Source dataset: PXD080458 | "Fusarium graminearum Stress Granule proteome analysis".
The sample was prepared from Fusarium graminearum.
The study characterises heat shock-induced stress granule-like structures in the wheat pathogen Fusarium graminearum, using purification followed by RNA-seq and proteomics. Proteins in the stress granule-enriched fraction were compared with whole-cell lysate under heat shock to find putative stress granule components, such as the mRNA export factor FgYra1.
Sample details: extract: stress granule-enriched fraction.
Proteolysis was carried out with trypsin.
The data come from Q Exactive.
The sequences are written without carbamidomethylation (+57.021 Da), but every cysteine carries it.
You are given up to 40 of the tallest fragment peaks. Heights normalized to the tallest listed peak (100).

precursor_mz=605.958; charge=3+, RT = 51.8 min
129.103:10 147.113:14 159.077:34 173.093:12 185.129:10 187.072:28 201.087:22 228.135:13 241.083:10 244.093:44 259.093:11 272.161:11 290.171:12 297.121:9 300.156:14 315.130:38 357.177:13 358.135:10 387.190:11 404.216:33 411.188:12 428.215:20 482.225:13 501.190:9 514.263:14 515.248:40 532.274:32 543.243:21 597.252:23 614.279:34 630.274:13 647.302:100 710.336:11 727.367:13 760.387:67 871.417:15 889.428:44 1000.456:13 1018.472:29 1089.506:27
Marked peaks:
y1: 147.11
y2: 290.17
y3: 404.22
y4: 532.27
y5: 647.30
y6: 760.39
y7: 889.43
y8: 1018.47
y9: 1089.51
b2: 187.07
b3: 300.16
b5: 543.24
b6: 614.28
b7: 727.37
y1-H2O: 129.10
y3-NH3: 387.19
y4-H2O: 514.26
y4-NH3: 515.25
y5-NH3: 630.27
y7-H2O: 871.42
y8-H2O: 1000.46
b6-NH3: 597.25
b7-NH3: 710.34
a2: 159.08
a3: 272.16
internal EA-CO: 173.09
internal AL: 185.13
internal EA: 201.09
internal LN: 228.14
internal EE-H2O: 241.08
internal NE: 244.09
internal EE: 259.09
internal NEA-H2O: 297.12
internal NEA: 315.13
internal LNE: 357.18
internal DQN: 358.14
internal ALNE: 428.22
Candidates:
* DALNEALAEELDQNE[Methyl]K | highly likely
Modified residues: methylation on E15
Theoretical neutral mass: 1814.8534 Da
Bond coverage: 13 of 15
Observed mass: 1814.852 Da